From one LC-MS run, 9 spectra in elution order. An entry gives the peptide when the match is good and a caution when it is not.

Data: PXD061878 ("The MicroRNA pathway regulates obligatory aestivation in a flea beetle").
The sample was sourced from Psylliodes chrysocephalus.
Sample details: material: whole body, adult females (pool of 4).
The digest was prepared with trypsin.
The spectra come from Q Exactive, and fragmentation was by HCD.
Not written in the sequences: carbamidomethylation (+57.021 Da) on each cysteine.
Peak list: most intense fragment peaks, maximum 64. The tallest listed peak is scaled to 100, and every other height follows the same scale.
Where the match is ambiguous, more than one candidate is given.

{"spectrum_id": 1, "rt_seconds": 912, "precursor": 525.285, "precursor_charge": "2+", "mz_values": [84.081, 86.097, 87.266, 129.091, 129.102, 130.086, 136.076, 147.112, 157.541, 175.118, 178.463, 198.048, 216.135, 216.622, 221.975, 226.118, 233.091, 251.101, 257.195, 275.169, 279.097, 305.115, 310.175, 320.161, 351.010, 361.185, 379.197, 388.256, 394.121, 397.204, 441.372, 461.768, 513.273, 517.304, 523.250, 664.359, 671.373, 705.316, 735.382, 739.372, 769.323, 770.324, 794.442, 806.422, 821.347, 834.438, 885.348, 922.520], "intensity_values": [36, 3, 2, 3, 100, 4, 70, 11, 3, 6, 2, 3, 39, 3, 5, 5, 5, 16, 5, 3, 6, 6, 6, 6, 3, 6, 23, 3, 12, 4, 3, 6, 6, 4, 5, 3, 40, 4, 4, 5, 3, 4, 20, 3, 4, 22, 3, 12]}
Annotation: y1 = 147.112; y2 = 275.169; y3 = 388.256; y6 = 671.373; y7 = 834.438; b2 = 216.135; b3 = 379.197; y1-18 = 129.102; y1-17 = 130.086; b3-18 = 361.185; K-17 immonium = 84.081; L/I immonium = 86.097; Y immonium = 136.076
Peptide matches:
* SKYPADIQK (likely, 75%)
* something unlisted (unlikely, 25%)
Observed mass: 1048.555 Da

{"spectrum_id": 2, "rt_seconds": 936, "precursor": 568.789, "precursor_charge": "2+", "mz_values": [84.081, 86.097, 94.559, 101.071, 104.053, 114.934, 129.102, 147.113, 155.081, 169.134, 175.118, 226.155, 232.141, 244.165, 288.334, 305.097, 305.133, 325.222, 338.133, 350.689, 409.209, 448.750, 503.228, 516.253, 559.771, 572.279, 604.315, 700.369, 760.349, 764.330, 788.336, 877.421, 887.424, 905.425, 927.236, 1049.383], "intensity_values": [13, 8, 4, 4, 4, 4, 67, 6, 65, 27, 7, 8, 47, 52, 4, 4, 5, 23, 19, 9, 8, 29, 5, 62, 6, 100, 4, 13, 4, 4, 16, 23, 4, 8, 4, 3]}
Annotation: y1 = 175.118; y2 = 232.141; y5 = 572.279; y6 = 700.369; y6^2 = 350.689; y8^2 = 448.750; b3 = 338.133; b8 = 905.425; b8-18 = 887.424; int. PVK = 325.222; K-17 immonium = 84.081; Q immonium = 101.071
Peptide matches:
* [-17.0265]-QEPVKPQDGR (probable, 85%)
* something unlisted (unlikely, 15%)
Modified residues: cyclisation to pyroglutamate on the N-terminus
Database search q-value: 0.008
From protein: Ras-like GTP-binding protein Rho1 (PSYICH_LOCUS2290, A0A9P0CNA3)
Location: 151-160
Observed mass: 1135.563 Da
Order not shown by the fragments: Q1-E2, P6-D8

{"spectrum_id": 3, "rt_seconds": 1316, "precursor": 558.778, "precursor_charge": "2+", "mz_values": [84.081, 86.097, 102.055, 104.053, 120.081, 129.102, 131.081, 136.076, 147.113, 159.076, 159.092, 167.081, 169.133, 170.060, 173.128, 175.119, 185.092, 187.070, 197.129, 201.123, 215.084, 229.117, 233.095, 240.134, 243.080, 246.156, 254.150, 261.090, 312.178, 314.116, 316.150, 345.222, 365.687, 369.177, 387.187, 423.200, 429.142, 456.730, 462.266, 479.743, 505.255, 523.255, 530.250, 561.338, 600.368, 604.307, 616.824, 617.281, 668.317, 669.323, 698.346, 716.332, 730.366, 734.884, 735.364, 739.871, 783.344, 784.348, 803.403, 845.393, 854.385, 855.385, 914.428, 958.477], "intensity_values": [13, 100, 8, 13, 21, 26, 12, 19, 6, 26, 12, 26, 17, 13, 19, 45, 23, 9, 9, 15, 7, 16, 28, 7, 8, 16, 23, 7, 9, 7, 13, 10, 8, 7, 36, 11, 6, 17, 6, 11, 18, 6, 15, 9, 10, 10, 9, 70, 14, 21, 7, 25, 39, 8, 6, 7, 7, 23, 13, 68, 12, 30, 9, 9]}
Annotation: y1 = 175.119; y8 = 716.332; y10^2 = 456.730; b9 = 730.366; F immonium = 120.081
Peptide matches:
* FGPVGSAGGPDR (possible, 50%)
* something unlisted (possible, 50%)
Observed mass: 1115.541 Da

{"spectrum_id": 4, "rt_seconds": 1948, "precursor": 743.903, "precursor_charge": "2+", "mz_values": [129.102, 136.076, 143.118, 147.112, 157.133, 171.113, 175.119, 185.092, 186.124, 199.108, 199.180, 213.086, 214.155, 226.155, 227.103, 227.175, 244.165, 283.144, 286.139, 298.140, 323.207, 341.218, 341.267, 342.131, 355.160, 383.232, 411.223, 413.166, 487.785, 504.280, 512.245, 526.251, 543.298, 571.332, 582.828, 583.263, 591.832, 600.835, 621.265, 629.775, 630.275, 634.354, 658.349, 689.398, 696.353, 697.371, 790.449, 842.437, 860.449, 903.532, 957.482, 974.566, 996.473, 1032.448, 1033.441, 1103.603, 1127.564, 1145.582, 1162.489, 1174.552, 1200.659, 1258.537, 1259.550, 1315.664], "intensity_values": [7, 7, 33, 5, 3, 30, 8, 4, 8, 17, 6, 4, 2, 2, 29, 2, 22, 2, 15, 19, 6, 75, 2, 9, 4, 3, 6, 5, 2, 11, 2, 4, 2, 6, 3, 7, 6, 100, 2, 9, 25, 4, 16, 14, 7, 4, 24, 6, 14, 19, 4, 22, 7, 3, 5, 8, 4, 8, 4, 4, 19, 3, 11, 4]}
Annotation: nothing assigned
Peptide matches: no peptide assigned
Observed mass: 1485.791 Da

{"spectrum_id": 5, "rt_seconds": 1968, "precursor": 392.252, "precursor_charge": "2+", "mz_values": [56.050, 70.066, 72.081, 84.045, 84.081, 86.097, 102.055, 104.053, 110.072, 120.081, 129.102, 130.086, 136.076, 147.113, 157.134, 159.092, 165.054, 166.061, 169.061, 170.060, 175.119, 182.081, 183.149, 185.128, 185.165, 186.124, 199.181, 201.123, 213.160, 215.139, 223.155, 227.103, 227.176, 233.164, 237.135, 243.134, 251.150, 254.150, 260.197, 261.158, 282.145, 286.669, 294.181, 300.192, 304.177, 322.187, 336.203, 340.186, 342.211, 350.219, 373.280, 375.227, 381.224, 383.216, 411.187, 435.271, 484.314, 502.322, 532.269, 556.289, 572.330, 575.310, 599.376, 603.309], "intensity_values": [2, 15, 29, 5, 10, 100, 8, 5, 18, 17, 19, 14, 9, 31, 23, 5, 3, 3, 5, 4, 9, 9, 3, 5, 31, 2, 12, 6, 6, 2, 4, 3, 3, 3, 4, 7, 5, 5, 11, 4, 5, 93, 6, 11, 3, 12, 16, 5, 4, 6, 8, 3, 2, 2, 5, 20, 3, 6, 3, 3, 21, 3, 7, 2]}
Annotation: y1 = 147.113; y2 = 260.197; y3 = 373.280; y4 = 502.322; y5 = 599.376; y5^2 = 300.192; b2 = 185.128; y1-18 = 129.102; y1-17 = 130.086; y4-18 = 484.314; a2 = 157.134; int. IPE = 340.186; P immonium = 70.066; E-18 immonium = 84.045; K-17 immonium = 84.081; L/I immonium = 86.097; E immonium = 102.055
Peptide matches:
* AIPELIK (probable, 85%)
* something unlisted (unlikely, 15%)
Modified residues: none
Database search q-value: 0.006
From protein: Armadillo segment polarity protein (PSYICH_LOCUS15230, A0A9P0D6V0)
Location: 1127-1133
Observed mass: 782.489 Da
Order not shown by the fragments: A1-I2

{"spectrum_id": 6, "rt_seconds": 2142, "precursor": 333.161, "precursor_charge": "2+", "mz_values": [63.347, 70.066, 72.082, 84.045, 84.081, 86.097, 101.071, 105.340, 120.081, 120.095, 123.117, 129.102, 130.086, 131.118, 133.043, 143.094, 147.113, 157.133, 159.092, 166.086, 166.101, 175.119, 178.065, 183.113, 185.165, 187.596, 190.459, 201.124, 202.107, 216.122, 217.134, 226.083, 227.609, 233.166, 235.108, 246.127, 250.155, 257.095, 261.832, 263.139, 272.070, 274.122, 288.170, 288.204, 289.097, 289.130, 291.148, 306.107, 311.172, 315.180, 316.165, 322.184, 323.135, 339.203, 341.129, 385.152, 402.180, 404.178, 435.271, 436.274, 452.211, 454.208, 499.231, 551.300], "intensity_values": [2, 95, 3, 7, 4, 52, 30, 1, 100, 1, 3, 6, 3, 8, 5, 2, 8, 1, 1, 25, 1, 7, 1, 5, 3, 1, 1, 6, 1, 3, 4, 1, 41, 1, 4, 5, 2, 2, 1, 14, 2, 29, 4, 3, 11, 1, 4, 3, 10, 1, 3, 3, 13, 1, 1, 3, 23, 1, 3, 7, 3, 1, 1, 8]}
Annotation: nothing assigned
Peptide matches: no peptide assigned
Observed mass: 664.307 Da

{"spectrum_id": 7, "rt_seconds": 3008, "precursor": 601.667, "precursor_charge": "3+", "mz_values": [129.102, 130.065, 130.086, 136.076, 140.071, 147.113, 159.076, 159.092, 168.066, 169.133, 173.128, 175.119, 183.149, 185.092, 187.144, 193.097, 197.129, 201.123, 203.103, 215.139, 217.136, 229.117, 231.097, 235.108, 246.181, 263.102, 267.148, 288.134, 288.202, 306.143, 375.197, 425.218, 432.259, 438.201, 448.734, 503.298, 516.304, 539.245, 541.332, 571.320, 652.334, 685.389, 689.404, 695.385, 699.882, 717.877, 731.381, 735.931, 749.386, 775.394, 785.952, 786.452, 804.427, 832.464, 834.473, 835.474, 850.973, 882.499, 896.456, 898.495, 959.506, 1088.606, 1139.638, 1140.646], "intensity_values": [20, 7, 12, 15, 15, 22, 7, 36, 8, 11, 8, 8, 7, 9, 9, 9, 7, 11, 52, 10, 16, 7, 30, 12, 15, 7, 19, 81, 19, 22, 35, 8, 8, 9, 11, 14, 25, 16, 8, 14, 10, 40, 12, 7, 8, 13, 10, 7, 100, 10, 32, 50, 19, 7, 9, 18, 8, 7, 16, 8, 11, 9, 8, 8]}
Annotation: nothing assigned
Peptide matches: unassigned
Observed mass: 1801.979 Da

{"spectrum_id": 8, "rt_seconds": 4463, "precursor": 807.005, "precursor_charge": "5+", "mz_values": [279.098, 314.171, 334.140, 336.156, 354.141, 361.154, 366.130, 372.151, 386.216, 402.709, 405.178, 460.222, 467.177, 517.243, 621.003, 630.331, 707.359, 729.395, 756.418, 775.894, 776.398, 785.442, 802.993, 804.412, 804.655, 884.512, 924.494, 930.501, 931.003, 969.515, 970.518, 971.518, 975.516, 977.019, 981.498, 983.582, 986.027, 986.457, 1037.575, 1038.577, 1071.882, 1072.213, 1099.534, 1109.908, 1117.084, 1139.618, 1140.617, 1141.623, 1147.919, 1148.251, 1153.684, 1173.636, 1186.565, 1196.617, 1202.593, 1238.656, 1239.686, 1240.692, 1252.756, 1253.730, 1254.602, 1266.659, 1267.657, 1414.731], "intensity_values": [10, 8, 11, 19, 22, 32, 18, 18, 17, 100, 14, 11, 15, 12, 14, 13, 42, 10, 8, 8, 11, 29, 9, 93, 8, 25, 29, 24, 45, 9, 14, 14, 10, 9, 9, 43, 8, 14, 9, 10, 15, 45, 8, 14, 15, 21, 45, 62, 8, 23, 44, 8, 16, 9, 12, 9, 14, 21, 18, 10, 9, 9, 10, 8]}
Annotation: nothing assigned
Peptide matches: no reliable match
Observed mass: 4029.989 Da

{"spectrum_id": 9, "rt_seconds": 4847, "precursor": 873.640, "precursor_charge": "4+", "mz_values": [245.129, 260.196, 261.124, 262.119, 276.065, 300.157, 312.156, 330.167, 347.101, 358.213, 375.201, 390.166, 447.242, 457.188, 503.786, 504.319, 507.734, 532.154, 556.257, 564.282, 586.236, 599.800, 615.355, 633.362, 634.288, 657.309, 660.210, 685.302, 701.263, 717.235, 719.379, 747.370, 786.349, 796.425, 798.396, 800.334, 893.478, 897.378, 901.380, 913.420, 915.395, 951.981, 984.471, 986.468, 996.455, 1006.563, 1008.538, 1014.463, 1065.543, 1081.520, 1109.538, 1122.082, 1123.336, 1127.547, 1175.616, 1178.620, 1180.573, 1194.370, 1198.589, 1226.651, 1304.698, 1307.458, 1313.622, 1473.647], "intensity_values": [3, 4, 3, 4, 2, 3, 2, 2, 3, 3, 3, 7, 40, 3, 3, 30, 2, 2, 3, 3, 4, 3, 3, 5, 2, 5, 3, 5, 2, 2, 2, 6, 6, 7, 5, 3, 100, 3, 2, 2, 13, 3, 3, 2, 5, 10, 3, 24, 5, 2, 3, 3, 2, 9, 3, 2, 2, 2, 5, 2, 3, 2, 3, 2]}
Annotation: nothing assigned
Peptide matches: none found
Observed mass: 3490.531 Da